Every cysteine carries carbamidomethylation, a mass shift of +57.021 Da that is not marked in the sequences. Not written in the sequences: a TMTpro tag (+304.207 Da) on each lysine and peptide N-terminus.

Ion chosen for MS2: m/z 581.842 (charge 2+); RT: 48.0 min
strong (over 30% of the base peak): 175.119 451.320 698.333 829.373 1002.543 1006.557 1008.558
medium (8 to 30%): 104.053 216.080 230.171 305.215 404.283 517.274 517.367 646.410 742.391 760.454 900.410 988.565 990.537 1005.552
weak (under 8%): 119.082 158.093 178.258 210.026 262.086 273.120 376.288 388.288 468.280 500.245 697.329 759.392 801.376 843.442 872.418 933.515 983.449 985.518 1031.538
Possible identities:
1. VLENLDR, 99%
Mods: only the fixed ones; Theoretical neutral mass: 1161.6678 Da; Share of listed intensity explained: 23%; Bond coverage: 5 of 6; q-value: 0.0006; Source protein: BRI3-binding protein (Bri3bp, Q8BXV2); Precursor neutral mass: 1161.669 Da
Fragment matches: y1 at 175.119 | y4 at 517.274 | b1 at 404.283 | b4 at 760.454 | b6 at 988.565 | cleaved tag at 305.215 | b3 at 646.410 | b2 at 517.367 | y2-NH3 at 273.120 | a1 at 376.288 | y4-NH3 at 500.245 | y1-NH3 at 158.093

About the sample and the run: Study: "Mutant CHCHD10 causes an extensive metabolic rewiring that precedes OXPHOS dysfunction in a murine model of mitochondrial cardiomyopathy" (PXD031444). This one is from Mus musculus. Conditions of this sample: material: heart. The peptides result from digestion with trypsin. MS2 spectra: HCD, acquired on Orbitrap Fusion Lumos.